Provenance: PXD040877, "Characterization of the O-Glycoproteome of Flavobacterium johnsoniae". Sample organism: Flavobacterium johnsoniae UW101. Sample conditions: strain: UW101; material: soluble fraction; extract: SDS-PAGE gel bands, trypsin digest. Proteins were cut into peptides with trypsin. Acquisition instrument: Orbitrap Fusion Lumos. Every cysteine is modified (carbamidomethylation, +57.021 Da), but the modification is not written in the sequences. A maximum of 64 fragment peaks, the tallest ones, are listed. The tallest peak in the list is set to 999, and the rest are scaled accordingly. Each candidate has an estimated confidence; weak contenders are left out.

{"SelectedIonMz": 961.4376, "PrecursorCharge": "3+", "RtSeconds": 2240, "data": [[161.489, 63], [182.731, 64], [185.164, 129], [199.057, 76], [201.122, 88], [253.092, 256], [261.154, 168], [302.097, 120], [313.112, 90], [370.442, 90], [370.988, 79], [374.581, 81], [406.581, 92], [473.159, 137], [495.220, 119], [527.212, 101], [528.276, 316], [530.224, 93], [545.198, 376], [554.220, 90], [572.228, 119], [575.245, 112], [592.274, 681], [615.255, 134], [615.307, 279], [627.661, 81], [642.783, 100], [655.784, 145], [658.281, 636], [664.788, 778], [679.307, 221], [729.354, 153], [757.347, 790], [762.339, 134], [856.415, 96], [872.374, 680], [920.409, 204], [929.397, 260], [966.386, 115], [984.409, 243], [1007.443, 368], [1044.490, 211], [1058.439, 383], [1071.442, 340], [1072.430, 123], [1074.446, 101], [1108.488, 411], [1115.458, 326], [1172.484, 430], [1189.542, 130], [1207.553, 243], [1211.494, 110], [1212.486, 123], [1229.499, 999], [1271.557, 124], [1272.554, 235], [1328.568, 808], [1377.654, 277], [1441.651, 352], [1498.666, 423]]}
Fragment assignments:
* 261.154 = y(2)
* 495.220 = y(4)
* 592.274 = y(5)
* 679.307 = y(6)
* 984.409 = y(9)
* 1071.442 = y(10)
* 1172.484 = y(11)
* 1271.557 = y(12)
* 253.092 = b(2)
* 545.198 = b(4)
* 658.281 = b(5)
* 757.347 = b(6)
* 872.374 = b(7)
* 929.397 = b(8)
* 1058.439 = b(9)
* 1115.458 = b(10)
* 1229.499 = b(11)
* 615.255 = b(11)++
* 1328.568 = b(12)
* 664.788 = b(12)++
* 1441.651 = b(13)
* 1498.666 = b(14)
* 528.276 = y(5)-CH4SO
* 575.245 = y(5)-NH3
* 615.307 = y(6)-CH4SO
* 762.339 = y(7)-CH4SO
* 920.409 = y(9)-CH4SO
* 1007.443 = y(10)-CH4SO
* 527.212 = y(10)-H2O++
* 1108.488 = y(11)-CH4SO
* 1207.553 = y(12)-CH4SO
* 1377.654 = y(14)-CH4SO
* 1211.494 = b(11)-H2O
* 1212.486 = b(11)-NH3
* 655.784 = b(12)-H2O++
* 729.354 = a(6)
* 201.122 = internal VT
* 302.097 = internal DGE
Top hit: HDYEIVDGEGNVIGIVTSGTM(+15.99)SPSM(+15.99)NK (prob. 99%)
Modified residues: oxidation on M21 and oxidation on M25
Elemental formula: C120H192N32O46S2
Monoisotopic mass: 2881.3110 Da
Error: -6.9 ppm
Intensity explained: 84%